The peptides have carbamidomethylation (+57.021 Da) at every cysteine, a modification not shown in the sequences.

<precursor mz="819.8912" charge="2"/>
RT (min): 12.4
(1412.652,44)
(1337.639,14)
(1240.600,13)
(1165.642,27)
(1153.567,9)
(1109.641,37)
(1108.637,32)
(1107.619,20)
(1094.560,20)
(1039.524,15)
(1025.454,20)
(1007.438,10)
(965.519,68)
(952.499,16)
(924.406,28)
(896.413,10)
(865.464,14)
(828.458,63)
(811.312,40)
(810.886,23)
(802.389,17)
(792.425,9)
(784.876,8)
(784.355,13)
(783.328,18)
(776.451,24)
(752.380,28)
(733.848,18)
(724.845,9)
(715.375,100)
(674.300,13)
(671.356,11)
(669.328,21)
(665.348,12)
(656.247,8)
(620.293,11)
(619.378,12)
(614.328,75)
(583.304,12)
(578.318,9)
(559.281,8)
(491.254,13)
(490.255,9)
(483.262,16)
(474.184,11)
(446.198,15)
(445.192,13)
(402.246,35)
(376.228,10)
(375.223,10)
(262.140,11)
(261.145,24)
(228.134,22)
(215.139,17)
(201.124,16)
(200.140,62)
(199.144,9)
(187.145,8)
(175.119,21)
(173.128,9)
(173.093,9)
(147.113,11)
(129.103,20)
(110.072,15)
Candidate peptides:
#1 ATEGDAEHITPDNLR (99%)
PTMs: none | Molecular formula: C67H107N21O27 | Theoretical neutral mass: 1637.7645 Da | Precursor mass error: +2.0 ppm | Intensity explained: 53% | Bonds covered: 10 of 14 | Protein match: Acetyl-coenzyme A synthetase 2 (ACS2, P52910) | Position in protein: 590-604 | Termini: one end was not made by the enzyme | Order not shown by the fragments: A1-T2, G4-D5, P11-D12, N13-L14
Explained peaks: 110.072 = immonium H | 173.093 = b2 | 175.119 = y1 | 187.145 = internal-IT-CO | 200.140 = internal-NL-CO | 215.139 = internal-IT | 228.134 = internal-NL | 402.246 = y3 | 474.184 = b5 | 483.262 = y8^2 | 583.304 = y10^2 | 614.328 = y5 | 656.247 = b7-H2O | 669.328 = y12^2 | 715.375 = y6 | 724.845 = y13-H2O^2 | 733.848 = y13^2 | 810.886 = p-H2O^2 | 828.458 = y7 | 896.413 = a9 | 924.406 = b9 | 965.519 = y8 | 1007.438 = b10-H2O | 1025.454 = b10 | 1094.560 = y9 | 1337.639 = y12

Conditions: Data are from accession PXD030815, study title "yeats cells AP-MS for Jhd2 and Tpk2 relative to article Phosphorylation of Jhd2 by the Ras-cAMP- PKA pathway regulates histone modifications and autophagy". This one is from Saccharomyces cerevisiae. For digestion, trypsin was used. Measured on Q Exactive HF (HCD).